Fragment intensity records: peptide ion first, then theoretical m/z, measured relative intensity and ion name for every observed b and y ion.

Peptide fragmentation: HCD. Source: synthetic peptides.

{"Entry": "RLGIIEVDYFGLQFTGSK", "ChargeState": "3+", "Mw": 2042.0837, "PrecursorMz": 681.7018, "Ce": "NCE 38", "ms2": [[147.113, 18, "y1"], [234.145, 6, "y2"], [291.166, 15, "y3"], [392.214, 20, "y4"], [440.298, 14, "b4"], [539.282, 23, "y5"], [553.382, 20, "b5"], [667.341, 14, "y6"], [681.340, 12, "y12^2+"], [682.425, 53, "b6"], [780.425, 7, "y7"], [781.493, 5, "b7"], [837.446, 34, "y8"], [896.520, 100, "b8"], [984.515, 14, "y9"], [1059.583, 16, "b9"], [1206.652, 2, "b10"], [1263.673, 9, "b11"]]}

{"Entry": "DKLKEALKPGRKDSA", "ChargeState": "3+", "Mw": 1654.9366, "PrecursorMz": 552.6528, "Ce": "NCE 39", "ms2": [[177.087, 2, "y2"], [244.129, 11, "b2"], [365.696, 30, "y7^2+"], [420.209, 2, "y4"], [429.743, 4, "y8^2+"], [463.787, 1, "b8^2+"], [485.308, 2, "b4"], [521.804, 3, "y10^2+"], [586.325, 7, "y11^2+"], [614.351, 2, "b5"], [618.875, 1, "b11^2+"], [633.331, 7, "y6"], [650.373, 14, "y12^2+"], [685.388, 5, "b6"], [706.915, 11, "y13^2+"], [730.384, 100, "y7"], [798.472, 7, "b7"], [858.479, 10, "y8"], [971.563, 4, "y9"], [1042.600, 3, "y10"], [1171.643, 3, "y11"]]}

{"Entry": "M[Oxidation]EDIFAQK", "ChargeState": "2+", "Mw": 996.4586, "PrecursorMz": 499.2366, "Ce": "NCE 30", "ms2": [[147.113, 67, "y1"], [275.171, 37, "y2"], [277.085, 32, "b2"], [346.208, 69, "y3"], [392.112, 47, "b3"], [493.277, 90, "y4"], [505.196, 13, "b4"], [606.361, 45, "y5"], [652.265, 4, "b5"], [721.388, 100, "y6"], [723.302, 3, "b6"], [850.430, 37, "y7"]]}

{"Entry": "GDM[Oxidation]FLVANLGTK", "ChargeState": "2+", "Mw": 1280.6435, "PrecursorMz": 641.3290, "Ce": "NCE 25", "ms2": [[147.113, 3, "y1"], [248.160, 6, "y2"], [305.182, 17, "y3"], [320.091, 62, "b3"], [418.266, 9, "y4"], [467.159, 24, "b4"], [532.309, 23, "y5"], [555.305, 27, "y10^2+"], [580.244, 36, "b5"], [603.346, 95, "y6"], [612.818, 1, "y11^2+"], [679.312, 18, "b6"], [702.414, 100, "y7"], [750.349, 4, "b7"], [815.499, 47, "y8"], [962.567, 32, "y9"], [977.476, 2, "b9"]]}